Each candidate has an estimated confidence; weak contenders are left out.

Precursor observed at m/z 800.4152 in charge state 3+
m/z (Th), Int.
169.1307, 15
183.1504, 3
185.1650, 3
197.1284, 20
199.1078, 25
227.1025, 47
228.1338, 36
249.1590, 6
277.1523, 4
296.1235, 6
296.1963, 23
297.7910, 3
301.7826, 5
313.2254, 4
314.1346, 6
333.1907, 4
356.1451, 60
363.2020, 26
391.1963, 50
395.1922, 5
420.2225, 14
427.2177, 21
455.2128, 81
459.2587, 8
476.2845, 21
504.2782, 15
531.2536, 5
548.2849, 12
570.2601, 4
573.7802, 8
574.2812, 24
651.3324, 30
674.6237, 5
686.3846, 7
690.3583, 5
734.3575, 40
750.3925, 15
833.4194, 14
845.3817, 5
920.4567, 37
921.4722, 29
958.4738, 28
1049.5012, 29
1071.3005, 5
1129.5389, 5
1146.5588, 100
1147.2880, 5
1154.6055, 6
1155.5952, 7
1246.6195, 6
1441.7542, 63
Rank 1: GGLYIPEEVPVVPESVWQSWK, secure, 99%
Modifications: none | Calculated mass: 2398.2209 Da | Mass error: +1.2 ppm | Share of listed intensity explained: 82% | Bonds covered: 13 of 20 | Protein: Threonine synthase (SMACR_08873, A0A8S8ZFR0) | Observed mass: 2398.224 Da | Termini: one end was not made by the enzyme | Order taken from the database: G1-L3, P6-V9, P10-V11, W20-K21
Matched peaks:
1146.5588 y9
455.2128 PEEV internal
1441.7542 y12
356.1451 PEE internal
391.1963 b4
227.1025 PE internal
734.3575 y5
920.4567 y7
228.1338 b3
651.3324 PEEVPV internal
1049.5012 y8
958.4738 b9
363.2020 a4
199.1078 PE-CO internal
296.1963 VPV internal
476.2845 a5
197.1284 VP internal
504.2782 b5
420.2225 y3
833.4194 y6
548.2849 y4
573.7802 y9^2
314.1346 PES internal
249.1590 LY-CO internal
296.1235 PES-H2O internal
1154.6055 b11
531.2536 y4-NH3
1129.5389 y9-NH3
277.1523 LY internal
333.1907 y2

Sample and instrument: Taxon: Sordaria macrospora. Sample conditions: strain: R19027 (wild type); genotype: wild type; genome: PRJNA391581; material: mycelium; time: 7 days; medium: BMM liquid medium; method: trypsin digestion, pH 8. Enzyme: trypsin.